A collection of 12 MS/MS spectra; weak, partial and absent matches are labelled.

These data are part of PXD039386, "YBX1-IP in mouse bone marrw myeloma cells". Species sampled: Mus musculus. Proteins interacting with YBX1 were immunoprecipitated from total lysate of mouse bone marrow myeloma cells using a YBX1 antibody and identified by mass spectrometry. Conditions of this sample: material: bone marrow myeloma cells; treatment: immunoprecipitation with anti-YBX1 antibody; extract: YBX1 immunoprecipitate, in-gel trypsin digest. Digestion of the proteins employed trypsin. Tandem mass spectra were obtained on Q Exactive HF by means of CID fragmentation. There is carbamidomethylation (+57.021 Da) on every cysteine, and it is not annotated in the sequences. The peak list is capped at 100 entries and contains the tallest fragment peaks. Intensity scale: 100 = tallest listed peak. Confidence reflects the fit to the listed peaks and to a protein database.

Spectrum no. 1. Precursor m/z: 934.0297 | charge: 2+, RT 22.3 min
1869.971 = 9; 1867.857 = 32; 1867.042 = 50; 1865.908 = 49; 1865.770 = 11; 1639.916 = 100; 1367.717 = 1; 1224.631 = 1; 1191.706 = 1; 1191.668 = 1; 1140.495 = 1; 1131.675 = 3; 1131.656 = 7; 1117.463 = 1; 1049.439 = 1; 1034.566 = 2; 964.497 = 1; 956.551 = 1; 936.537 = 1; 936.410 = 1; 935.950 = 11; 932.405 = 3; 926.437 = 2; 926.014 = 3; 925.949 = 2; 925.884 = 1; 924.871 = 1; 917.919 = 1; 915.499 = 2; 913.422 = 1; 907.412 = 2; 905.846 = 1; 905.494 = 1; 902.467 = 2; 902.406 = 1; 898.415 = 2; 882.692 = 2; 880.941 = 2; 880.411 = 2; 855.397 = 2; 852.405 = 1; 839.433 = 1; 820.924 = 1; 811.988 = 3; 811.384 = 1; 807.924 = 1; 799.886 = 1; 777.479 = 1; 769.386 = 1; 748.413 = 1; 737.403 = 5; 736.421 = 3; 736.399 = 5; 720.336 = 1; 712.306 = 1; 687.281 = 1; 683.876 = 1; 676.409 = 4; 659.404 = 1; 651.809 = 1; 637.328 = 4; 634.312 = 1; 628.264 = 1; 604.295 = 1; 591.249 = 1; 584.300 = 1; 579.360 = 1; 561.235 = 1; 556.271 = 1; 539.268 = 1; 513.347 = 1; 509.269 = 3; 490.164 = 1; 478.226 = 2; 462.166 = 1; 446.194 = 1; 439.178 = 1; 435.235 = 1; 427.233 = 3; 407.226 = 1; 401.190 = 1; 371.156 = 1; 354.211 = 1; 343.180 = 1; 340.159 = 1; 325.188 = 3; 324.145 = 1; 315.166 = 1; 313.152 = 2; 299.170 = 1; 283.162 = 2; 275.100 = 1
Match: NLPPSGAVPVTGTPPHVVK (0.90)
Precursor mass error: +4.6 ppm
Ions assigned: 313.15 int. PSGA; 315.17 int. SGAV; 325.19 b3; 509.27 b5; 579.36 y5; 637.33 b7; 676.41 y6; 736.40 b8; 915.50 b10-NH3; 1131.66 y11; 1367.72 b15-H2O; 1639.92 y17; 1867.04 precursor

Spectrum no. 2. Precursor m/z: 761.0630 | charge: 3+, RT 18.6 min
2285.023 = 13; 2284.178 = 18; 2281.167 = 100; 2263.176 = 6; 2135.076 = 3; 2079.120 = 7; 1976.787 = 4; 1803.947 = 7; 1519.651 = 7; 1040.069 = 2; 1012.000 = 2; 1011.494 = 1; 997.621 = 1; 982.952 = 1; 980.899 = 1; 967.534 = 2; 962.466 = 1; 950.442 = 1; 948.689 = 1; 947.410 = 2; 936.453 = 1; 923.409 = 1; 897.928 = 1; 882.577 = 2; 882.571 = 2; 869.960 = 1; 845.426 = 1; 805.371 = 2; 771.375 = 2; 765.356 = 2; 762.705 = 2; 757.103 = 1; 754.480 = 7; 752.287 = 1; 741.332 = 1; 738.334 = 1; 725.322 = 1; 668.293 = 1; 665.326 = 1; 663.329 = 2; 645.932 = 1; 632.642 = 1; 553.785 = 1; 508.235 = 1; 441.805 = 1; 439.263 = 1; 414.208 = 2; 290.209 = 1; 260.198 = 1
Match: SDFKEYEKEQDKPANLVLK (0.90)
Precursor mass error: +1.5 ppm
Ions assigned: 260.20 y2; 754.48 y7; 882.58 y8; 997.62 y9; 1011.49 b17 2+; 1012.00 b17 2+ isotope; 1040.07 y17 2+; 1803.95 y15; 2079.12 y17; 2135.08 b18; 2281.17 precursor

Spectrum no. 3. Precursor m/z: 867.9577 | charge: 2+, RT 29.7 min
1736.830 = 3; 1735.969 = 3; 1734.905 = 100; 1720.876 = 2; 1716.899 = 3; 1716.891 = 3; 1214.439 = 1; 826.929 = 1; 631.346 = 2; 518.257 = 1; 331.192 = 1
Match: RYTLNVLEDLGEGQK (0.60)
Ions assigned: 518.26 y5; 631.35 y6; 1734.91 precursor

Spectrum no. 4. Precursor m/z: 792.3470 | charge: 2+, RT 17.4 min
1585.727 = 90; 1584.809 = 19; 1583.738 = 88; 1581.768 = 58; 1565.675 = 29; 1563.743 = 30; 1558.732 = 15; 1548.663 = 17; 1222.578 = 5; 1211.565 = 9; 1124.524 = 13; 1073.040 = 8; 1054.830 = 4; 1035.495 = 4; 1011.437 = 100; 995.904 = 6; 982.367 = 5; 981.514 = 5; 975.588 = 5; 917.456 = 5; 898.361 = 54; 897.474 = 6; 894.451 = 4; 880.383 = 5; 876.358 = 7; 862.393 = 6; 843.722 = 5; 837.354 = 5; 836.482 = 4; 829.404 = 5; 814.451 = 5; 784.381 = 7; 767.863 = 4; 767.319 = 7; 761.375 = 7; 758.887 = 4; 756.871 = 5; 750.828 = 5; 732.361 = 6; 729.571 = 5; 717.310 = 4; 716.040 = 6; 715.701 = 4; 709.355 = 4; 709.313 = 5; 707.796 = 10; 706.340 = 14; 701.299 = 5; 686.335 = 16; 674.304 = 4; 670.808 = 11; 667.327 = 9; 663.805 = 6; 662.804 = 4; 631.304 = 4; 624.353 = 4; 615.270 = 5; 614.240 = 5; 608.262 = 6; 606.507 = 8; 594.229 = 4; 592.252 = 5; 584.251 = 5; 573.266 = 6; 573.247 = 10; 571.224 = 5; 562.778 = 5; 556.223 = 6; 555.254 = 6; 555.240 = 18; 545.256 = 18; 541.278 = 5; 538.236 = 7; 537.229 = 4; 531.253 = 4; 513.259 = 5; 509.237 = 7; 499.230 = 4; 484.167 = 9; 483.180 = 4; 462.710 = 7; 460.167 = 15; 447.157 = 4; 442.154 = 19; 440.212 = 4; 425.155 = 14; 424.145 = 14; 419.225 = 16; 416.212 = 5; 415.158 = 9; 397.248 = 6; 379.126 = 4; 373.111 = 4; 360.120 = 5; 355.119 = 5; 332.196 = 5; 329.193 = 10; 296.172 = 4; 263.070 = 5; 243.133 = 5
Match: ENESICSEFEAIR (0.90)
Precursor mass error: -8.8 ppm
Ions assigned: 355.12 b3-H2O; 442.15 b4-H2O; 460.17 b4; 545.26 a5; 555.24 b5-H2O; 556.22 b5-NH3; 562.78 y9 2+; 573.25 b5; 670.81 y11 2+; 1011.44 y8; 1124.52 y9; 1211.57 y10

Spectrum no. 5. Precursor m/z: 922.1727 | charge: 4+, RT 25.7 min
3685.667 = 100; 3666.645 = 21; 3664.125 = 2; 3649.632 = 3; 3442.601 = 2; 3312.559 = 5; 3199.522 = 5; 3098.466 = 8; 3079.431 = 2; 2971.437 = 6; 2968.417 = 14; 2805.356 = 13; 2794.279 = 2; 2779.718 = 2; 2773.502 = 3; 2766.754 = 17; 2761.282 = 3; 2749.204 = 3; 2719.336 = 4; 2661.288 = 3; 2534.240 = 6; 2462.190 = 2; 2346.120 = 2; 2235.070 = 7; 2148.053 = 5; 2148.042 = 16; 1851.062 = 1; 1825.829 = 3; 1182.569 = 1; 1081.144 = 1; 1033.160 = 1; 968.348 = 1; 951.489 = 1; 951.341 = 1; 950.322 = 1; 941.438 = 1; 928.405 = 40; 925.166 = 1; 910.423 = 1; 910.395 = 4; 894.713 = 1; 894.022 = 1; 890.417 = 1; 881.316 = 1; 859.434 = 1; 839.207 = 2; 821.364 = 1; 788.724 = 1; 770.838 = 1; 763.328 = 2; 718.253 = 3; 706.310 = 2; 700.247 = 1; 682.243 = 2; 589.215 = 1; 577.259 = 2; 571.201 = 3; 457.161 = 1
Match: EDENTEYSGQAVQSPPSGHIDVQTHLAEEFNTR (0.90)
Precursor mass error: +1.4 ppm
Ions assigned: 571.20 b5-H2O; 589.22 b5; 700.25 b6-H2O; 718.25 b6; 881.32 b7; 968.35 b8; 1033.16 y28 3+; 2148.04 y19; 2235.07 y20; 2346.12 y21-NH3; 2462.19 y22; 2661.29 y24; 2805.36 y26; 2968.42 y27; 3079.43 y28-H2O; 3312.56 y30; 3685.67 precursor

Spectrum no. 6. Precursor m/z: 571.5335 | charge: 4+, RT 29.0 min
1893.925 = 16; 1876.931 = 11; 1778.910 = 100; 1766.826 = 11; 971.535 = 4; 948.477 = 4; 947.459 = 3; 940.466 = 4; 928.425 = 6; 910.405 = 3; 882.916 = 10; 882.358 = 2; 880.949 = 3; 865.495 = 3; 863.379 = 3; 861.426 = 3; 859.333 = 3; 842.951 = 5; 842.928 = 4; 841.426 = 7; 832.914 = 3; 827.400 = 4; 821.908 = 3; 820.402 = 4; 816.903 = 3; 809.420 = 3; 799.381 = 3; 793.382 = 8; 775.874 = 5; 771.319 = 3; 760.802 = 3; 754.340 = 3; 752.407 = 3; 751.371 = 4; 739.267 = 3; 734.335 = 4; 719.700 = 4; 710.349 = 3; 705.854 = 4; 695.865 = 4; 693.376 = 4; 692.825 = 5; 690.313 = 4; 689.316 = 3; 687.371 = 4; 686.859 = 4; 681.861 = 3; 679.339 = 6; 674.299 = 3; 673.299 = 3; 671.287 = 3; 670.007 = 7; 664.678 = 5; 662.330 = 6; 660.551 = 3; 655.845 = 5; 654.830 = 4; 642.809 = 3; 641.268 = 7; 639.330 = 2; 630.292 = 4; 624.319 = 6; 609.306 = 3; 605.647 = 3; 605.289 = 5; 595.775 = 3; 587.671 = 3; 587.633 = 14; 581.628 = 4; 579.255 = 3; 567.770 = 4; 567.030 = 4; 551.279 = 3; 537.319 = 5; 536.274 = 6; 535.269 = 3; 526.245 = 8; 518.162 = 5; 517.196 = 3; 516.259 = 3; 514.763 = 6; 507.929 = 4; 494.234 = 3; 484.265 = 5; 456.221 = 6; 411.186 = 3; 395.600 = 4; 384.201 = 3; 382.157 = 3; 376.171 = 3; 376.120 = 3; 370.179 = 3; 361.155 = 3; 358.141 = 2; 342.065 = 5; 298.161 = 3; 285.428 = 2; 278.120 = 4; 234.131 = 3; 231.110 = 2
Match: [Acetyl]-SFIDPYQHIIVEHQYSHK (0.90)
Precursor mass error: -3.1 ppm
Ions assigned: 494.23 int. VEHQ; 516.26 y4-H2O; 526.25 int. PYQH; 567.03 precursor-H2O 4+; 639.33 int. PYQHI; 662.33 y5; 686.86 y11-H2O 2+; 695.87 y11 2+; 751.37 y12-NH3 2+; 752.41 int. PYQHII; 799.38 y6; 832.91 y13-NH3 2+; 841.43 y13 2+; 880.95 y14-H2O 2+; 910.41 y7-H2O; 928.43 y7; 947.46 y15 2+; 1778.91 y14; 1876.93 y15-NH3; 1893.93 y15

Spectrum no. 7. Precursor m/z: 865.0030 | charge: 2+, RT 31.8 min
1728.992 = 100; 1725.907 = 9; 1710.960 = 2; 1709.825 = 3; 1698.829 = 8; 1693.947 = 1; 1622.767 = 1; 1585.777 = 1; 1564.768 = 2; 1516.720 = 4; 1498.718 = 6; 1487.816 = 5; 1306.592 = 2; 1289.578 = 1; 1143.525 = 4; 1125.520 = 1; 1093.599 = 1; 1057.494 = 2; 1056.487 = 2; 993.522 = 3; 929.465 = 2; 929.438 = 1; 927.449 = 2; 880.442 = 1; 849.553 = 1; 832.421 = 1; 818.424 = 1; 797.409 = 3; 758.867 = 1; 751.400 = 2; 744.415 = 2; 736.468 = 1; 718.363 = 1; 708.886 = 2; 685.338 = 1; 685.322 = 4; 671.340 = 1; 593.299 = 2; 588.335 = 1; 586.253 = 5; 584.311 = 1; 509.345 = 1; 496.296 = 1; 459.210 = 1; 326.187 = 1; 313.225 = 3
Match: KLAPVQVLEYGEAIAK (0.90)
Precursor mass error: +5.4 ppm
Ions assigned: 313.23 b3; 509.35 b5; 588.34 y6; 708.89 y13 2+; 736.47 b7; 744.42 y14 2+; 751.40 y7; 849.55 b8; 880.44 y8; 993.52 y9; 1487.82 y14; 1728.99 precursor

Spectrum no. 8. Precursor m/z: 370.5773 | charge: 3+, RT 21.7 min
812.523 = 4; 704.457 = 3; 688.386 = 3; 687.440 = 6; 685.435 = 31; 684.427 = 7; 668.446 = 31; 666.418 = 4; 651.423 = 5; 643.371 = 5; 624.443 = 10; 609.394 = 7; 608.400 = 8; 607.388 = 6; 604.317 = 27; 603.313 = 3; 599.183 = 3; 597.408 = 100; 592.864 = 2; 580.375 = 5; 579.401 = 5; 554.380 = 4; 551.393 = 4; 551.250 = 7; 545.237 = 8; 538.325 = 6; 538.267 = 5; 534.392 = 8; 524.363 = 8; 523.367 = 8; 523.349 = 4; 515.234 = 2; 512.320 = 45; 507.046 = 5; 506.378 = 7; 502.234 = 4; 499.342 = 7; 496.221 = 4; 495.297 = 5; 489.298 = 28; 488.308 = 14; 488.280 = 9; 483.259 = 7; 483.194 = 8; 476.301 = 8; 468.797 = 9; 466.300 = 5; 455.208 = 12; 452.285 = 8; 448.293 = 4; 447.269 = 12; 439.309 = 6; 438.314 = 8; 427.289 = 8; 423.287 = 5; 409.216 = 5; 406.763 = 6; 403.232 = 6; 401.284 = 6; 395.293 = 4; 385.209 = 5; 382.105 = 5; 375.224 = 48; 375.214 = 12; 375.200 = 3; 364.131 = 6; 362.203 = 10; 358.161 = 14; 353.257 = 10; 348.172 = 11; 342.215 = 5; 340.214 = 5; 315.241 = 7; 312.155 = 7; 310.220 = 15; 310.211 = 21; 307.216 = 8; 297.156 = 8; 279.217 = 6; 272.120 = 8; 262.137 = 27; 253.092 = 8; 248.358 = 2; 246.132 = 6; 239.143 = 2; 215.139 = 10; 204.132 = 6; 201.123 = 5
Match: AIIKPVIIDK (0.90)
Precursor mass error: -10.7 ppm
Ions assigned: 262.14 y2; 375.22 y3; 406.76 y7 2+; 488.31 y4; 523.37 b5; 666.42 y6-H2O; 684.43 y6; 812.52 y7

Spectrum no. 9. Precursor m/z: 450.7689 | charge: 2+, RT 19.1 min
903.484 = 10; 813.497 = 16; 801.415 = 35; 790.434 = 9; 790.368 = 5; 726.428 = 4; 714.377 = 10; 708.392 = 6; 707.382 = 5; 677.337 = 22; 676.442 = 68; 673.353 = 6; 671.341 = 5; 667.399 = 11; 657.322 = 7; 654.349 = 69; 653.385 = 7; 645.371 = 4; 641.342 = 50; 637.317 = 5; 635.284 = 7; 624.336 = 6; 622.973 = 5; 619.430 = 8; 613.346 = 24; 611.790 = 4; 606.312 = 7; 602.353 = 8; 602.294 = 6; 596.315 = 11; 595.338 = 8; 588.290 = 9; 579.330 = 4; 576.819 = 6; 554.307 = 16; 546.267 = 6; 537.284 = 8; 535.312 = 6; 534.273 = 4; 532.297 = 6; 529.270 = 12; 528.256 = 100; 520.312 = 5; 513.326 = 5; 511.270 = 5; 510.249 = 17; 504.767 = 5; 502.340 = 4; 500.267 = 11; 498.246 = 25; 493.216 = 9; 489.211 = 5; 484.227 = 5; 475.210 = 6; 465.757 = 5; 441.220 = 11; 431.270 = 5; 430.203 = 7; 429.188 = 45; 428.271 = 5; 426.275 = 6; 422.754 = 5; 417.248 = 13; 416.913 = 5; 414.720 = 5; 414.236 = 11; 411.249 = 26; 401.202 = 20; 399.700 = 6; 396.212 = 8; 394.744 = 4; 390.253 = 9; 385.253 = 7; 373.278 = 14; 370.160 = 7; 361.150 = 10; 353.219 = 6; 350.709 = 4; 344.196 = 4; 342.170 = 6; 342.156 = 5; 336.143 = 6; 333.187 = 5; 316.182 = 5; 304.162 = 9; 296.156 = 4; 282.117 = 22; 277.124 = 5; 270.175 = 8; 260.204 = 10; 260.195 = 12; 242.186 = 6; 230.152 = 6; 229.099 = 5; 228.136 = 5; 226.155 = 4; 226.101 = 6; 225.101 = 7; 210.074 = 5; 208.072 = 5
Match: SHGFVILK (0.98)
Precursor mass error: +0.4 ppm
Ions assigned: 225.10 b2; 242.19 y2-H2O; 260.20 y2; 282.12 b3; 342.16 int. HGF; 373.28 y3; 417.25 int. GFVI; 429.19 b4; 510.25 b5-H2O; 528.26 b5; 613.35 a6; 619.43 y5; 641.34 b6; 676.44 y6; 813.50 y7

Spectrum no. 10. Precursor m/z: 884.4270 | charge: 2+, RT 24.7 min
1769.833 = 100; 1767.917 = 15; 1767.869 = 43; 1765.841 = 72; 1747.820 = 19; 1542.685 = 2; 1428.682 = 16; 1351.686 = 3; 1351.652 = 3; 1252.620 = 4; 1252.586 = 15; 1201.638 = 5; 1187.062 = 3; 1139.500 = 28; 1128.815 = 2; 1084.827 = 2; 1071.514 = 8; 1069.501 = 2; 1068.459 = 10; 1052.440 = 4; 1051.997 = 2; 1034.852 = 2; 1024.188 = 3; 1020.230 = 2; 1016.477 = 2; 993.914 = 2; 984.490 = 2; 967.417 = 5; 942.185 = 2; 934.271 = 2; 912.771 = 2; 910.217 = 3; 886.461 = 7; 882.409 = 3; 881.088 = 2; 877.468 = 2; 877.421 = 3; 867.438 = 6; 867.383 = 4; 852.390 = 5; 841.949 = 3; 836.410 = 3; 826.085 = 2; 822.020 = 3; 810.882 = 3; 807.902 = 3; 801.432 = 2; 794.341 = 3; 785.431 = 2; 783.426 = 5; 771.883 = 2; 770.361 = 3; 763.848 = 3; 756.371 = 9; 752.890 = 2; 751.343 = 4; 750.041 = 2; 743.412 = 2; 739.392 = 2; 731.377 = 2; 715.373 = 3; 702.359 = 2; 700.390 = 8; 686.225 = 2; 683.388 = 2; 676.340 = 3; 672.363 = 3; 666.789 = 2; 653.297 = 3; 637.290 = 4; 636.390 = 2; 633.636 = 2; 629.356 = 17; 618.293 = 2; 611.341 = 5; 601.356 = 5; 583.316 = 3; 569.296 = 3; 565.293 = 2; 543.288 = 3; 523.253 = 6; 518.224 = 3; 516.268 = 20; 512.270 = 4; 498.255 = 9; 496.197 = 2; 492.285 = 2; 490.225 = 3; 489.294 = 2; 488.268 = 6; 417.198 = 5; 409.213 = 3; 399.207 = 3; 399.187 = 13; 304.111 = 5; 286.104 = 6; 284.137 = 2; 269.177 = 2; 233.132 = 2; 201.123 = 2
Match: SESLVLATDTNNNDFK (0.99)
Precursor mass error: +4.1 ppm
Ions assigned: 286.10 b3-H2O; 304.11 b3; 399.19 b4-H2O; 409.21 y3; 417.20 b4; 498.26 b5-H2O; 516.27 b5; 523.25 y4; 601.36 a6; 611.34 b6-H2O; 629.36 b6; 637.29 y5; 676.34 y12 2+; 700.39 b7; 751.34 y6; 783.43 b8-H2O; 801.43 b8; 852.39 y7; 967.42 y8; 1068.46 y9; 1139.50 y10; 1252.59 y11; 1351.65 y12

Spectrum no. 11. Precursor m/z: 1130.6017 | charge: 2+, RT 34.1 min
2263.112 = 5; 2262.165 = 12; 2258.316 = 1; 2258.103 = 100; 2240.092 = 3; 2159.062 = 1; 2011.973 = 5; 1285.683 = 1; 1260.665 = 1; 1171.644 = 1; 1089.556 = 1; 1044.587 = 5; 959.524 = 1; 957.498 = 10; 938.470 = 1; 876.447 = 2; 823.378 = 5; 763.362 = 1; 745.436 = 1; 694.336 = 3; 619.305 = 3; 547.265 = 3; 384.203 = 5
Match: AQGLYETINVTIPAGIQTDQK (0.90)
Precursor mass error: +6.3 ppm
Ions assigned: 619.31 y5; 763.36 b7; 876.45 b8; 957.50 y9; 1089.56 b10; 1285.68 b12-H2O

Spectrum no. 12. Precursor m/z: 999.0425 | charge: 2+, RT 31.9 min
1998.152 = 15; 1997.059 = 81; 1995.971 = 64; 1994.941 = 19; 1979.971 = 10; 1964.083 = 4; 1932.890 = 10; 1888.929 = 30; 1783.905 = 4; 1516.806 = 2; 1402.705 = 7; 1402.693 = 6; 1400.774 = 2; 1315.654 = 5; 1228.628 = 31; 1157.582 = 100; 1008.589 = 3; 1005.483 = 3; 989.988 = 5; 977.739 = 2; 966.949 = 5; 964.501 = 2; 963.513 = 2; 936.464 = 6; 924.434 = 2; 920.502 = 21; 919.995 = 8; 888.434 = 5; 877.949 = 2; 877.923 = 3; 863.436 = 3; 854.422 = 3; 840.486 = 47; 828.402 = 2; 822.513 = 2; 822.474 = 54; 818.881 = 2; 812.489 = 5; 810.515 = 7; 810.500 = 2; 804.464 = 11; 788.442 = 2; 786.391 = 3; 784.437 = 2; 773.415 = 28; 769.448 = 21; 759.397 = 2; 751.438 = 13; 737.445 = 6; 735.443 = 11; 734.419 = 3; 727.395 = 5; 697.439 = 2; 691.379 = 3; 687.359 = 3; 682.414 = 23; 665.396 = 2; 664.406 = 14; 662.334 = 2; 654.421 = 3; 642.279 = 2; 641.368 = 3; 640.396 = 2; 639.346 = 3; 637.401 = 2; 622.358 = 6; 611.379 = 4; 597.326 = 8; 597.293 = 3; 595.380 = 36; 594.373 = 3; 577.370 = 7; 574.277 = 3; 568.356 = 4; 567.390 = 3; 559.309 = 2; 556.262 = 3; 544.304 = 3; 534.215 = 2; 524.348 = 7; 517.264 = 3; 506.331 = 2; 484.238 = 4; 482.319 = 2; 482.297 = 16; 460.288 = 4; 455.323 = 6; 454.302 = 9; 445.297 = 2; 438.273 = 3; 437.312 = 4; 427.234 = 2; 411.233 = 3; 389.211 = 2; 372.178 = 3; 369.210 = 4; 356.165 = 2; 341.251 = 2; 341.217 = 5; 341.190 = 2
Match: ASPLLLSSAPATDPTDAITR (0.99)
Precursor mass error: +11.4 ppm
Ions assigned: 341.22 a4; 369.21 b4; 437.31 int. PLLL; 454.30 a5; 460.29 y4; 482.30 b5; 524.35 int. PLLLS; 567.39 a6; 577.37 b6-H2O; 595.38 b6; 611.38 int. PLLLSS; 654.42 a7; 664.41 b7-H2O; 682.41 b7; 751.44 b8-H2O; 769.45 b8; 773.42 y7; 812.49 a9; 822.47 b9-H2O; 840.49 b9; 888.43 y8; 920.00 y18 2+; 963.51 y19 2+; 1008.59 b11; 1157.58 y11; 1228.63 y12; 1315.65 y13; 1402.69 y14; 1997.06 precursor